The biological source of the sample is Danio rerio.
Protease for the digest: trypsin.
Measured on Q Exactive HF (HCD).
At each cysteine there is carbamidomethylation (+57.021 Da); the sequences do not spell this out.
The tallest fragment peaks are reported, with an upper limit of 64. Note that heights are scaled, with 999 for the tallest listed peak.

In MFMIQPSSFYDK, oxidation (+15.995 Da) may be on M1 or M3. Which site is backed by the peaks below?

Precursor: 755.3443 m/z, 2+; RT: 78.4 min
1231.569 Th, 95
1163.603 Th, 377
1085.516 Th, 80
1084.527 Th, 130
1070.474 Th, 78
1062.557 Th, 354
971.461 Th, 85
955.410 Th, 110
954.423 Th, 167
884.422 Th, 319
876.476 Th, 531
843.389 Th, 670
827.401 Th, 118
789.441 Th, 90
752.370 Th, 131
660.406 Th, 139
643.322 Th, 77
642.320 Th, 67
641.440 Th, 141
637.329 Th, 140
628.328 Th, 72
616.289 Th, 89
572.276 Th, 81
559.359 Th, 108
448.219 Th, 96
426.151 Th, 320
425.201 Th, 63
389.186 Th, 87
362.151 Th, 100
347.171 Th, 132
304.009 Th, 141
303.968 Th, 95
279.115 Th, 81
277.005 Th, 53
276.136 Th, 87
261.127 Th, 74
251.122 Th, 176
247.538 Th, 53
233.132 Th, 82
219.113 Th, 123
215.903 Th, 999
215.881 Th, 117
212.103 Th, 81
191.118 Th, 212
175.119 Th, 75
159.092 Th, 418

When tested against b2 at 279.115, y10^2+ at 616.289 and y10 at 1231.569, the placement at M3 holds and the placement at M1 does not. The site is M3, that is, MFM(ox)IQPSSFYDK.

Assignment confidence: 99%
Peak identities: 251.122 (a2); 279.115 (b2); 362.151 (b3-64); 389.186 (internal M(ox)IQ); 425.201 (y3); 426.151 (b3); 572.276 (y4); 616.289 (y10^2+); 843.389 (y7); 954.423 (y8-17); 971.461 (y8); 1084.527 (y9); 1231.569 (y10)